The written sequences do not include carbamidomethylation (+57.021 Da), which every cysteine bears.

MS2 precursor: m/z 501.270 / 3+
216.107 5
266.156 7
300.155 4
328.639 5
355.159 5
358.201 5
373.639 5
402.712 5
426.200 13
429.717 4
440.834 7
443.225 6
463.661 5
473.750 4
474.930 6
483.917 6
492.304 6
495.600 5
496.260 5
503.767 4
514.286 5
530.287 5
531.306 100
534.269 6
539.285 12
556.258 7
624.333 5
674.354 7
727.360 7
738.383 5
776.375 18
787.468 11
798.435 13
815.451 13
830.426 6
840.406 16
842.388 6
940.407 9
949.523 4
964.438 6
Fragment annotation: {"531.31": "y(4)", "266.16": "y(4)++", "815.45": "y(7) +GNI", "473.75": "y(8)++ +M", "530.29": "y(9)++ +I", "443.23": "b(4)", "798.44": "y(7)-NH3", "355.16": "b(3)-NH3", "426.20": "b(4)-NH3", "539.29": "b(5)-NH3", "840.41": "b(8)-H2O", "300.16": "internal DAI"}
Likeliest peptide: QKDAIMGNIPMKR
ID confidence: highly likely, 90%
Competing matches: nothing close
Modifications: none | Matched intensity: 53% | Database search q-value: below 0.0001 | Protein's organism: Brucella abortus | Precursor neutral mass: 1500.788 Da | Stretches of unproven order: Q1-A4, G7-I9, P10-R13

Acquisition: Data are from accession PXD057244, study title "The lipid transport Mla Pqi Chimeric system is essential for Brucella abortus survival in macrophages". Source organism: Brucella abortus. The study characterises Mpc, a lipid transport complex with homology to the Mla and Pqi systems, in Brucella abortus, looking at its roles in envelope stress tolerance, macrophage survival and outer membrane vesicle lipid composition. This proteomics dataset is a Strep-tag pull-down of MpcA from a strain carrying chromosomal MpcA-StrepTag, used to identify its interaction partners. Experimental condition: material: cell lysate; extract: Strep-tag affinity pull-down of MpcA (MagStrep XT beads). Cleaved with trypsin. Data acquired on timsTOF Pro.